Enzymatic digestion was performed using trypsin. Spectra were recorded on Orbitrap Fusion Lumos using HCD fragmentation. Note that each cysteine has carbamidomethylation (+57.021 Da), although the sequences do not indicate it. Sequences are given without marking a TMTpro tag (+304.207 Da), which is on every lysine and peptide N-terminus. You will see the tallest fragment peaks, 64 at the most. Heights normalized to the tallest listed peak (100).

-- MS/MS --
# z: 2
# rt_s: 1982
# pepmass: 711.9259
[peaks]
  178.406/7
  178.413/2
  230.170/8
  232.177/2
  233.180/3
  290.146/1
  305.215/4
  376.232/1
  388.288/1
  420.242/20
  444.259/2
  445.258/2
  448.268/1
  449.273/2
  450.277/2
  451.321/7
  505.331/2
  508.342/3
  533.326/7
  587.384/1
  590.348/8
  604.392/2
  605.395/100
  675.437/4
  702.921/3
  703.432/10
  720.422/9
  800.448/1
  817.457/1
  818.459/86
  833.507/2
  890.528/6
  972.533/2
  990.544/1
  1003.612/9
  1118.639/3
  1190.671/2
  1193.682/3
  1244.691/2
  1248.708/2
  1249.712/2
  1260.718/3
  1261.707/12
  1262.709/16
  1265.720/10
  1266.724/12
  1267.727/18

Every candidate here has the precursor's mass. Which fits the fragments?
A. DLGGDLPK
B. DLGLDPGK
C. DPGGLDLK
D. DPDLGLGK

DLGLDPGK, listed as B.

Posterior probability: 99%
Interpreted peaks:
* 305.215 = cleaved tag
* 420.242 = b1
* 451.321 = y1
* 505.331 = a2
* 508.342 = y2
* 533.326 = b2
* 587.384 = y3-H2O
* 590.348 = b3
* 605.395 = y3
* 675.437 = a4
* 702.921 = precursor-H2O²⁺
* 703.432 = b4
* 720.422 = y4
* 800.448 = b5-H2O
* 818.459 = b5
* 833.507 = y5
* 890.528 = y6
* 972.533 = b7
* 1003.612 = y7